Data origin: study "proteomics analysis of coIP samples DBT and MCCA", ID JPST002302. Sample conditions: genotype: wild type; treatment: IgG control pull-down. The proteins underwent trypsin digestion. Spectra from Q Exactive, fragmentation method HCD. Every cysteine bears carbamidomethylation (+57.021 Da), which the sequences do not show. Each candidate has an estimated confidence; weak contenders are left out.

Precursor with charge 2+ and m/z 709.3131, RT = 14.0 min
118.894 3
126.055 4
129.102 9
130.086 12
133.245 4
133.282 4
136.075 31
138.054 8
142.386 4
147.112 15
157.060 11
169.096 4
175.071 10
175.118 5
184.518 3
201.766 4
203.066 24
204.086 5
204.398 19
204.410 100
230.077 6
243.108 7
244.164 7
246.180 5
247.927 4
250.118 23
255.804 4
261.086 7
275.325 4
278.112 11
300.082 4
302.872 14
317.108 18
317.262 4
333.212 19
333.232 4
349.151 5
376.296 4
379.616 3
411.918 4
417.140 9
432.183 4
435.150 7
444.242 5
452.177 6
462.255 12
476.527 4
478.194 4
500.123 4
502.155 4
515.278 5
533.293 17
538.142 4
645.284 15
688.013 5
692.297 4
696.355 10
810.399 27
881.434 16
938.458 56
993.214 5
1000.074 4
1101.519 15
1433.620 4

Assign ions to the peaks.
129.102: y1-H2O | 130.086: y1-NH3 | 136.075: Y immonium | 147.112: y1 | 175.071: a2 | 203.066: b2 | 230.077: int DN | 243.108: int GAN | 246.180: y2 | 250.118: int NY-CO | 278.112: int NY | 300.082: b3-NH3 | 317.108: b3 | 333.212: y3 | 349.151: int ANY | 444.242: y4-H2O | 462.255: y4 | 478.194: int NYAE | 515.278: y5-H2O | 533.293: y5 | 696.355: y6 | 810.399: y7 | 881.434: y8 | 938.458: y9 | 1101.519: y10

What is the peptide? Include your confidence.
1) SDNYGANYAESVK, 99%